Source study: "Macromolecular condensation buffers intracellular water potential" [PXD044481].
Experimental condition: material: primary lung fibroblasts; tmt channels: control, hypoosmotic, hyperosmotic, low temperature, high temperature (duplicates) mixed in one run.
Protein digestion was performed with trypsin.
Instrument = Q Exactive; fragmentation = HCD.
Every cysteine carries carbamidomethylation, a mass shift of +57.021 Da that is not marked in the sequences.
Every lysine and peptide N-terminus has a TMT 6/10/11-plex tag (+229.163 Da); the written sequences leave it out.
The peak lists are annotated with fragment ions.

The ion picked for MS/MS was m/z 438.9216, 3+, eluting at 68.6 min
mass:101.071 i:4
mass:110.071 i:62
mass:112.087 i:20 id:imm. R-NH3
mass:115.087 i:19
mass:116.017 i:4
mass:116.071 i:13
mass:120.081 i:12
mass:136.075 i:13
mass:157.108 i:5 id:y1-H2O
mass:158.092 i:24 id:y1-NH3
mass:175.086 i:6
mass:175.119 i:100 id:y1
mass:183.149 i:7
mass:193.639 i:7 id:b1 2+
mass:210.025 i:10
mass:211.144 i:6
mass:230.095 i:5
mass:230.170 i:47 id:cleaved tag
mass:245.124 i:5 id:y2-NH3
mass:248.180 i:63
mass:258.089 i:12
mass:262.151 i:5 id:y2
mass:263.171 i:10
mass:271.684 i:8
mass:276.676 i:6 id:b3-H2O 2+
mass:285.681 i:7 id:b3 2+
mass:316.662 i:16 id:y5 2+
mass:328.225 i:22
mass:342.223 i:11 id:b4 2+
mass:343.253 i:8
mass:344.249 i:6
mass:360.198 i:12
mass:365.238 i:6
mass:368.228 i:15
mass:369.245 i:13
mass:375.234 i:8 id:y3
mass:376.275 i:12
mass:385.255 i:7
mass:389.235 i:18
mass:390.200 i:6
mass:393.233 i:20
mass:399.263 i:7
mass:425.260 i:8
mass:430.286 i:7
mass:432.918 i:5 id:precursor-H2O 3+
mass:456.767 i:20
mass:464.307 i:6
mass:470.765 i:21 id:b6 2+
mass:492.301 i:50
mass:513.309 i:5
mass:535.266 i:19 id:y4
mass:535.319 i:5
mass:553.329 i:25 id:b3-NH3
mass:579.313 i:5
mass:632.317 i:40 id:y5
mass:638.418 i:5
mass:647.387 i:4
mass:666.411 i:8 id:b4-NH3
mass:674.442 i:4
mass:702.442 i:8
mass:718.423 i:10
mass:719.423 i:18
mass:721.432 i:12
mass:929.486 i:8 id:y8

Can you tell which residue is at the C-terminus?
R = arginine.

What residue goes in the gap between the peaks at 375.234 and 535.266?
Delta = 160.032; match: cysteine (C) with carbamidomethylation (residue mass 160.031).

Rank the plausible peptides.
RPSLPCISR
Confidence: 0.99
Next best: none

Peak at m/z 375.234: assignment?
Peak at m/z 375.234, assigned y3: the last 3 residues (ISR), charge 1+.

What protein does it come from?
cGMP-inhibited 3',5'-cyclic phosphodiesterase 3B (Pde3b, Q61409), residues 294 to 302.